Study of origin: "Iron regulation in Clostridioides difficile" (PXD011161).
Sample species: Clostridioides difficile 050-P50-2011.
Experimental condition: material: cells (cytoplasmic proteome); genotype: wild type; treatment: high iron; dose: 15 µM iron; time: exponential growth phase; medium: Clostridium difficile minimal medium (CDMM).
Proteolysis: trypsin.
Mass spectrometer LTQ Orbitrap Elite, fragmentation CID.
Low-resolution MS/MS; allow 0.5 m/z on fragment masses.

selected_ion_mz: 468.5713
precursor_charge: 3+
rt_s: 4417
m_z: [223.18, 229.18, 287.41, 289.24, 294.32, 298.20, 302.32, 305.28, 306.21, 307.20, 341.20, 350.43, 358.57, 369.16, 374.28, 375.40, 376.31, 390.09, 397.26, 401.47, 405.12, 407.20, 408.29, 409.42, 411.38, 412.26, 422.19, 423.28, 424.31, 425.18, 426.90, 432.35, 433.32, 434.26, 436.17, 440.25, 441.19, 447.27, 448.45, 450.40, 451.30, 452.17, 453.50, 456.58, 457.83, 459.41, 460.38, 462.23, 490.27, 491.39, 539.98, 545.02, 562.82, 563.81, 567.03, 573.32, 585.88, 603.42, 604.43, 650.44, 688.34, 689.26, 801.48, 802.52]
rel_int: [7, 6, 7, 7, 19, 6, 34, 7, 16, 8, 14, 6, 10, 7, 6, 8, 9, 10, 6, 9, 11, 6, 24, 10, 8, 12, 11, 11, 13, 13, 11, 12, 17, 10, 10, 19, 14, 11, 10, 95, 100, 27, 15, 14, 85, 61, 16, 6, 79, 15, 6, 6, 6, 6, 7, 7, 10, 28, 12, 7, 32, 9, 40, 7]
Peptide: SGEEVADIIDSIR
Reliability: 0.95
PTMs: none; Chemical formula: C58H98N16O24; Bond coverage: 5 of 12; Neutral mass: 1402.692 Da; Order taken from the database: S1-A6, S11-R13
Explained peaks: b9^2 at 457.83; y4 at 490.27; b8 at 801.48; y5^2 at 302.32; b7 at 688.34; y5 at 603.42; y4+i at 491.39; y5+i at 604.43; b8^2 at 401.47; b7+i at 689.26; y3 at 375.40; b8+i at 802.52; b6 at 573.32; b6^2 at 287.41